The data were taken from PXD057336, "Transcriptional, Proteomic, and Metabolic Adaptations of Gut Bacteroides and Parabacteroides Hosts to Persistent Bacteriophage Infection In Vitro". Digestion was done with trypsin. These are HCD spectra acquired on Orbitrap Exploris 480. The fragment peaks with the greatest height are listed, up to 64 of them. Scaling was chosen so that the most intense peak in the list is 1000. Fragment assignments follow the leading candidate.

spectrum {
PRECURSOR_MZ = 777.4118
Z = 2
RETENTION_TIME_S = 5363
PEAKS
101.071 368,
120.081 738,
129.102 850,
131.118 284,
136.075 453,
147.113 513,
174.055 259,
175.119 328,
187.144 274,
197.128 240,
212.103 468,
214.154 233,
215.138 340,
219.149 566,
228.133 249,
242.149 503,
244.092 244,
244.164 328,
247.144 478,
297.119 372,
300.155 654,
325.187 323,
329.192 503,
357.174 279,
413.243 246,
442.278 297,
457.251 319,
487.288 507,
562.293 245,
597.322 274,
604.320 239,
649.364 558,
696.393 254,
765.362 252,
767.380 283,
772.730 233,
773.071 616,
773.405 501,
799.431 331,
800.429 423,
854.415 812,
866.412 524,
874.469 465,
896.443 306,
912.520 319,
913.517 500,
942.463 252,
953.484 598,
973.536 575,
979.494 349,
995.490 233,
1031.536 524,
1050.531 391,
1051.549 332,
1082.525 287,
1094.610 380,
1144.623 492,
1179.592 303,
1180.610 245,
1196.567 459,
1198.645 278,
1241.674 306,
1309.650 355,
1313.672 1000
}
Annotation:
| m/z | ion |
|---|---|
| 101.071 | imm. Q |
| 175.119 | y1 |
| 214.154 | a2 |
| 242.149 | b2 |
| 329.192 | y3 |
| 357.174 | b3 |
| 442.278 | y4 |
| 562.293 | y10-NH3 2+ |
| 799.431 | y7 |
| 866.412 | b8-H2O |
| 912.520 | y8 |
| 979.494 | b9-H2O |
| 1180.610 | y11-NH3 |
Candidate: IQDGDIIEIDIPGR [0.99]
Modifications: none | Molecular formula: C67H112N18O24 | Calculated mass: 1552.8097 Da